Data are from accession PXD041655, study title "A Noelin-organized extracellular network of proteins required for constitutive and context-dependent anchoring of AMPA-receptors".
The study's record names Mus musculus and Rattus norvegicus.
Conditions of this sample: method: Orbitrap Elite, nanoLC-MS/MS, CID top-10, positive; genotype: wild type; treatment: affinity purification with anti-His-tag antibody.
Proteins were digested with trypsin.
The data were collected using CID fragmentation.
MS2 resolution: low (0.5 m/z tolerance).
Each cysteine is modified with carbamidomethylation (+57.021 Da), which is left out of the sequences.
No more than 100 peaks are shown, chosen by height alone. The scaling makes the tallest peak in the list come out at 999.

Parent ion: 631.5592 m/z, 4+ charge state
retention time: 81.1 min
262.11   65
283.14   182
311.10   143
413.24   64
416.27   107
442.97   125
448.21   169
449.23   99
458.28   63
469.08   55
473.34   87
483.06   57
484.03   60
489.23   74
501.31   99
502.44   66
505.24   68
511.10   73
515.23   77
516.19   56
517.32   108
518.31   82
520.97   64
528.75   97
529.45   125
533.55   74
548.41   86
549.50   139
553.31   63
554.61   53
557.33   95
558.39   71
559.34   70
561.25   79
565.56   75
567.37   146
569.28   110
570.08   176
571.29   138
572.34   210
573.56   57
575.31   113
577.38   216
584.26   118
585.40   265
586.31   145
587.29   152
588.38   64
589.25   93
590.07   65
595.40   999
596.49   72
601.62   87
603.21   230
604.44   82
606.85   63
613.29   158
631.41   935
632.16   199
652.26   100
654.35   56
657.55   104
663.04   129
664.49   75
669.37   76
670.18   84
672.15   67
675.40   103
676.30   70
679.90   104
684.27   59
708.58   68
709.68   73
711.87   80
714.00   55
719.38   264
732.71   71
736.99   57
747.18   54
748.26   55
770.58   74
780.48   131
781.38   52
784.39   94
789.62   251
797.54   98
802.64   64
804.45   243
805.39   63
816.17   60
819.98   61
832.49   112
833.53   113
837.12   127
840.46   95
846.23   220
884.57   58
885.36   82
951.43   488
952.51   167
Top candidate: RSAGEAFIICGTLYVTN[Deamidated]GYSGGTK
Assignment confidence: moderate
Alternatives: none in contention
Measured neutral mass: 2522.208 Da
Fragment annotation:
595.40 y6-NH3
719.38 b7
572.34 b6
832.49 b8
652.26 y7-NH3
501.31 b5
784.39 y8
473.34 b9++ or a5
885.36 y9
669.37 y7
596.49 y6-NH3 M+1